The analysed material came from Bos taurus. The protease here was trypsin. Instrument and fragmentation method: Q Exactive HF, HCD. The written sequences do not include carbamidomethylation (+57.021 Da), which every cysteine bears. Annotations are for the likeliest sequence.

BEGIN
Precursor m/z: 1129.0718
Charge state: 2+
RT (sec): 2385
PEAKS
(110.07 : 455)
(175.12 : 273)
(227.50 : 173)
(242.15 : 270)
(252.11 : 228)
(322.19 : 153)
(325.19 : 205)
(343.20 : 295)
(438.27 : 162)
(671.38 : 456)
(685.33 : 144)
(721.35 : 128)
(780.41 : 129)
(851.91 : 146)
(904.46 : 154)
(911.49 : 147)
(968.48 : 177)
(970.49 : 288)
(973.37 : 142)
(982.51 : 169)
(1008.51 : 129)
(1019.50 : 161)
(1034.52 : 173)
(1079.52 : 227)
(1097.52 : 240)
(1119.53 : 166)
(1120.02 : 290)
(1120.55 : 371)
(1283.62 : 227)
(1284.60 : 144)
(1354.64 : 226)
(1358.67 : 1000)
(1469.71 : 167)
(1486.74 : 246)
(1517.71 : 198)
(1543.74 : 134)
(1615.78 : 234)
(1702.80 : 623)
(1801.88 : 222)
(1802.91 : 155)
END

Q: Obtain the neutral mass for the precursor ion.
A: The value is 2256.129 Da, the product of (m/z − 1.00728) and 2.

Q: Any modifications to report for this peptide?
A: No, none.

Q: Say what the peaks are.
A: 1358.67 -> y11, 1702.80 -> y14, 1120.55 -> p-NH3^2, 343.20 -> b3, 175.12 -> y1, 242.15 -> b2, 1486.74 -> y12, 1615.78 -> y13, 1801.88 -> y15, 325.19 -> b3-H2O, 968.48 -> b17-H2O^2, 1469.71 -> y12-NH3, 438.27 -> b4-H2O, 1019.50 -> y8, 904.46 -> y7, 851.91 -> y14^2, 1008.51 -> y17^2

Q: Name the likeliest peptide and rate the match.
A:
  LQTLVSEQPNKDVLEQMER: 99%

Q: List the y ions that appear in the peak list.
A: y1, y7, y8, y11, y12, y13, y14, y15 and y17.

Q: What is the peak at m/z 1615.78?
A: The signal at m/z 1615.78 is annotated y13: the last 13 residues (EQPNKDVLEQMER), charge 1+.

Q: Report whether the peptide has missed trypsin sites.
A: 1, located after K11.

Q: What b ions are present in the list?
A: b2 and b3.